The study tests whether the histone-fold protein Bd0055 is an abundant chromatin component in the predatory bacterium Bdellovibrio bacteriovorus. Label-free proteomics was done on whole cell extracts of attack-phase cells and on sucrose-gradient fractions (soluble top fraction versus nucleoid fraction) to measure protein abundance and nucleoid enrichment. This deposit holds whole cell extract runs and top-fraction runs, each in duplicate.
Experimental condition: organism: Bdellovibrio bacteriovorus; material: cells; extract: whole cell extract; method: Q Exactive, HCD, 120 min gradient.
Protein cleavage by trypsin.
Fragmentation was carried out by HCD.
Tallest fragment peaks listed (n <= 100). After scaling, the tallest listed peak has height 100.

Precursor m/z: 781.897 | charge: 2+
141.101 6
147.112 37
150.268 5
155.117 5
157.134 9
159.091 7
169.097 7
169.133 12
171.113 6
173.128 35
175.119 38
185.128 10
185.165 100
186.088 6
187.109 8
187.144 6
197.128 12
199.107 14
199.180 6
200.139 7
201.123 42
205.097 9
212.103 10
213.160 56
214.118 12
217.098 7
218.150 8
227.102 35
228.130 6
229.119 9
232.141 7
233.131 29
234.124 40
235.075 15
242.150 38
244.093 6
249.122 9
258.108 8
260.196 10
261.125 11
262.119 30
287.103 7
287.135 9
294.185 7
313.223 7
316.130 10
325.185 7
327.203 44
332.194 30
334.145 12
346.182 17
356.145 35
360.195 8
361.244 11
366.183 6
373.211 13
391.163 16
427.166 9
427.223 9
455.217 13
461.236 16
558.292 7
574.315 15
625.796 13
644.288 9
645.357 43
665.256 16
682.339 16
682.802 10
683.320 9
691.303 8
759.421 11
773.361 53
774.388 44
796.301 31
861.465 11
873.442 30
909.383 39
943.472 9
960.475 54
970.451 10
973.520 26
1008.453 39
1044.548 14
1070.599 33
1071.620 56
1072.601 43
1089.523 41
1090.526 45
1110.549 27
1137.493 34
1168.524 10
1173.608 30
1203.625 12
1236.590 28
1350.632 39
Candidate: LVNFEWEAIENAK [near certain]
PTMs: none | Intensity explained: 32% | Bond coverage: 10 of 12 | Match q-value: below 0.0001 | From protein: Fibronectin type-III domain-containing protein (B9G79_13080, A0A1Z3NAC4) | Organism: Bdellovibrio bacteriovorus | Order not shown by the fragments: L1-V2, W6-E7
Fragment matches:
147.112 → y1+
218.150 → y2+
332.194 → y3+
461.236 → y4+
574.315 → y5+
645.357 → y6+
960.475 → y8+
1089.523 → y9+
1236.590 → y10+
1350.632 → y11+
213.160 → b2+
327.203 → b3+
200.139 → y2-H2O+
201.123 → y2-NH3+
185.165 → a2+
391.163 → internal NFE
159.091 → immonium W
1090.526 → y9+ isotope